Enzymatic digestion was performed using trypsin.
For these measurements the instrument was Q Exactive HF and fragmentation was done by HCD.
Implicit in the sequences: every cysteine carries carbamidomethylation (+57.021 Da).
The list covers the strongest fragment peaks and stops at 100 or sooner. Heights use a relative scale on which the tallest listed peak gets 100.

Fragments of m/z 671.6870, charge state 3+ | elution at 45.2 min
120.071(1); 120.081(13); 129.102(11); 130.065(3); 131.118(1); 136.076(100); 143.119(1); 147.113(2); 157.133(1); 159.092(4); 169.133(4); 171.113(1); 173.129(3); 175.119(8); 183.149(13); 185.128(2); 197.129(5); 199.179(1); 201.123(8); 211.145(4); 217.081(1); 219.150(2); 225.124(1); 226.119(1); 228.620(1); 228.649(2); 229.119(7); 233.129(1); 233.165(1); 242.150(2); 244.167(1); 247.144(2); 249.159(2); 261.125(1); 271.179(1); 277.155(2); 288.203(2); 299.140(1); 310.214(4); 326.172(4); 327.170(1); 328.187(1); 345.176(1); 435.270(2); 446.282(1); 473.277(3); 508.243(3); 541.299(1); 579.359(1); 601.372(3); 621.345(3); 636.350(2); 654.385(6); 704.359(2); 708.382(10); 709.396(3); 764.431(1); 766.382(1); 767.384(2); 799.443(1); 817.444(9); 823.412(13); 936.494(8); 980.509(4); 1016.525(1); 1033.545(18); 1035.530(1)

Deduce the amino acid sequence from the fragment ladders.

Precursor (3+) at m/z 671.6870: neutral mass 2012.039 Da.

Starting from water plus a proton (19.018), the y series reads from the C-terminus:
y1 175.119: +156.101 = R
y2 288.203: +113.084 = L/I
y3 435.270: +147.067 = F
y4 621.345: +186.075 = W
y5 708.382: +87.037 = S
y6 823.412: +115.030 = D
y7 936.494: +113.082 = L/I
y8 1033.545: +97.051 = P
From the last y ion up to MH+: 979.50 = unidentified residues

b series, N-terminal residue first, counted from a proton (1.007):
b2 217.081: +216.074 = a gap (could be D + T, or E + S, in either order)
b3 345.176: +128.095 = K
b5 541.299: +196.123 = a gap (could be P + V, in either order)
b6 654.385: +113.086 = L/I
b7 817.444: +163.059 = Y
b8 980.509: +163.065 = Y

Sequence with mass gaps: {216.074}K{196.123}LYYPLDSWFLR. Any L could be I.

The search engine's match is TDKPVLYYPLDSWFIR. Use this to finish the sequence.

The gap of 216.074 is TD, calculated 216.075.
The gap of 196.123 is PV, calculated 196.121.
Total: 2012.041 Da calculated, 2012.039 Da from the precursor.

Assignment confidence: 99%
Peak annotations: 120.081: F immonium, 136.076: Y immonium, 159.092: W immonium, 169.133: int(PV-CO), 175.119: y1, 183.149: int(PL-CO), 197.129: int(PV), 201.123: int(LD-CO), 211.145: int(PL), 217.081: b2, 229.119: int(LD), 233.129: int(YP-CO), 249.159: int(LY-CO), 261.125: int(YP), 271.179: y2-NH3, 277.155: int(LY), 288.203: y2, 310.214: int(PVL), 326.172: int(PLD), 327.170: b3-H2O, 345.176: b3, 435.270: y3, 473.277: int(PVLY), 541.299: b5, 621.345: y4, 654.385: b6, 708.382: y5, 799.443: b7-H2O, 817.444: b7, 823.412: y6, 936.494: y7, 980.509: b8, 1016.525: y8-NH3, 1033.545: y8